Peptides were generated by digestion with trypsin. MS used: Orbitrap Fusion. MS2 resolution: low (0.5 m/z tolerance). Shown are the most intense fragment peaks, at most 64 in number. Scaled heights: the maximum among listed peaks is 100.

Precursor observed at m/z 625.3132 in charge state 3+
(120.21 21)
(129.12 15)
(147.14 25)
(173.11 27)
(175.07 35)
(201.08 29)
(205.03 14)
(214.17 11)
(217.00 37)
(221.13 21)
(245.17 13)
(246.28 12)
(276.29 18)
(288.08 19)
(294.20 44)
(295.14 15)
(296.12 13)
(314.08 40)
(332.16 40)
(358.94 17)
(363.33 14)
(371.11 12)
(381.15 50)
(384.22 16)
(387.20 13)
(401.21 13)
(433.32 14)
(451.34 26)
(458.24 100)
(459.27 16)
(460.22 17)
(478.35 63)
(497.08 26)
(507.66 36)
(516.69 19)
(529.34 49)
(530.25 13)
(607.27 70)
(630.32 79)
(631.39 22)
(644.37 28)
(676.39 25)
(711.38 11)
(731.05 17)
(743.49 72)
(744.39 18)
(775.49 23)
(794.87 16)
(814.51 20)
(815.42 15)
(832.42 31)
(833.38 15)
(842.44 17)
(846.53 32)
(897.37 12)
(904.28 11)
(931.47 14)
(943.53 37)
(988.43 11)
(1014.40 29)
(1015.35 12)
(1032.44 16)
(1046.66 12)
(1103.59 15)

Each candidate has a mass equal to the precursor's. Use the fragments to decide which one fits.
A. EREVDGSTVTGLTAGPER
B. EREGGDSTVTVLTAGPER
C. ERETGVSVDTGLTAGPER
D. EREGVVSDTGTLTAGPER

B, namely EREGGDSTVTVLTAGPER. Match counts for b and y ions: 10 for A, 16 for B, 10 for C and 9 for D.

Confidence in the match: 0.99
Peaks accounted for:
| m/z | ion |
|---|---|
| 175.07 | y1 |
| 384.22 | y3-NH3 |
| 387.20 | a3 |
| 401.21 | y3 |
| 458.24 | y4 |
| 459.27 | y4 iso1 |
| 516.69 | b10 2+ |
| 529.34 | y5 or b5 |
| 630.32 | y6 |
| 631.39 | y6 iso1 |
| 644.37 | b6 |
| 743.49 | y7 |
| 744.39 | y7 iso1 |
| 794.87 | y16 2+ |
| 832.42 | b8 |
| 833.38 | b8 iso1 |
| 842.44 | y8 |
| 931.47 | b9 |
| 943.53 | y9 |
| 1032.44 | b10 |